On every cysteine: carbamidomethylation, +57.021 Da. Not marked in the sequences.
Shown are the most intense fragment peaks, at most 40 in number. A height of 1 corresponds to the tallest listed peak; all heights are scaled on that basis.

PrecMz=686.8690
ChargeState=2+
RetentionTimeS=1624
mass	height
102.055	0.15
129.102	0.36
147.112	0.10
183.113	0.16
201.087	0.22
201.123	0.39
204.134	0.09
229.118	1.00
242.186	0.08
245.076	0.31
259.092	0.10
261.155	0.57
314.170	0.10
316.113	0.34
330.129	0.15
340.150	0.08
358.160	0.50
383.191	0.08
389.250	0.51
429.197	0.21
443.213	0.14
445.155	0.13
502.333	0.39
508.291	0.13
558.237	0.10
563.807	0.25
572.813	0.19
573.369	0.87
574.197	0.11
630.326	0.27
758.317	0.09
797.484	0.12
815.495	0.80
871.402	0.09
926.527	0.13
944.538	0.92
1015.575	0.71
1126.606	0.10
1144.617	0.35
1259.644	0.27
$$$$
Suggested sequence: LDEAEQ[Deamidated]LALKGGK, probability 0.50; else LDEAEQ[Deamidated]IALKGGK, probability 0.50
Peak labels (best match):
229.118	b2
944.538	y9
573.369	y6
815.495	y8
1015.575	y10
261.155	y3
389.250	y4
358.160	b3
502.333	y5
201.123	a2
129.102	y1-H2O
1144.617	y11
316.113	internal-DEA
245.076	internal-DE
1259.644	y12
630.326	y12 2+
563.807	y11-H2O 2+
201.087	internal-EA
429.197	b4
572.813	y11 2+
330.129	internal-EAE
102.055	immonium E
443.213	internal-AEQ[Deamidated]L
508.291	y10 2+
926.527	y9-H2O
445.155	internal-DEAE
147.112	y1
558.237	b5
259.092	internal-EQ[Deamidated]
314.170	internal-Q[Deamidated]LA
1126.606	y11-H2O
204.134	y2
871.402	b8
340.150	b3-H2O
242.186	internal-LK

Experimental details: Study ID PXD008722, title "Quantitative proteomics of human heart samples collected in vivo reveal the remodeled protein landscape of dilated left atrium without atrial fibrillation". The origin of the sample is Homo sapiens. Recorded for this sample: material: right atrium biopsy; clinical group: mitral valve regurgitation; fraction: 12. The enzyme used for digestion was trypsin. Precursors were fragmented using HCD; instrument: Q Exactive.